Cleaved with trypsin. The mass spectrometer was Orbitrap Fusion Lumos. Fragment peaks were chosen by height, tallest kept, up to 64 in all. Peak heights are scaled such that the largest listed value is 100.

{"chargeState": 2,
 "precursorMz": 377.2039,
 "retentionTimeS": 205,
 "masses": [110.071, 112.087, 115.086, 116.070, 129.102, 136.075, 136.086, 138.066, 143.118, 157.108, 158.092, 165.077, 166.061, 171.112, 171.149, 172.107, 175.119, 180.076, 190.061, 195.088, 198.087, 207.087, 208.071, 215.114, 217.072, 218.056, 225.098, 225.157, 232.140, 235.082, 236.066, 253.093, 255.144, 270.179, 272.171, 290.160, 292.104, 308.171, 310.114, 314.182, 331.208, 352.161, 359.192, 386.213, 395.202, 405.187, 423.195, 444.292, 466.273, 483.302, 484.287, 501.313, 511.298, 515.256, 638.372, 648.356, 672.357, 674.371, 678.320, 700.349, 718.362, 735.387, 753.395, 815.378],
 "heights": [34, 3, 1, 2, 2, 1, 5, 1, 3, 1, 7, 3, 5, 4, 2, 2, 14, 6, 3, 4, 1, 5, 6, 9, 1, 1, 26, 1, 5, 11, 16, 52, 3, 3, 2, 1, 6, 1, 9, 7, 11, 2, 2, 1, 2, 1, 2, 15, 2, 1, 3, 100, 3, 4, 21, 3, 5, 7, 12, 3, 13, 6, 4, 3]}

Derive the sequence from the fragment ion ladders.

The precursor's neutral mass is 752.393 Da, given m/z 377.2039 and charge 2+.

y ladder as read from the C-terminus, with water plus a proton (19.018) as the base:
y1 175.119: +156.101 = R
y2 232.140: +57.021 = G
y3 331.208: +99.068 = V
y4 444.292: +113.084 = L/I
y5 501.313: +57.021 = G
y6 638.372: +137.059 = H
Taking the last y ion from MH+ leaves 115.03 = D

Starting from a proton (1.007), the b series reads from the N-terminus:
b2 253.093: +252.086 = tentatively D + H, order unknown
b3 310.114: +57.021 = G
b4 423.195: +113.081 = L/I
From the end of the b ladder to the whole peptide (MH+, less water): 312.19 = a gap consistent with R + R

Result: DHGLVGR, 752.393 Da (calculated). These steps cannot tell L from I.

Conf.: near certain, 99%
Assigned peaks: 110.071: imm H, 112.087: imm R-17, 143.118: GL-28 internal, 157.108: y1-18, 158.092: y1-17, 171.112: GL internal, 175.119: y1, 195.088: HG internal, 215.114: y2-17, 225.098: a2, 232.140: y2, 235.082: b2-18, 253.093: b2, 270.179: GLV internal, 292.104: b3-18, 308.171: HGL internal, 310.114: b3, 314.182: y3-17, 331.208: y3, 395.202: a4, 405.187: b4-18, 423.195: b4, 444.292: y4, 484.287: y5-17, 501.313: y5, 638.372: y6, 753.395: precursor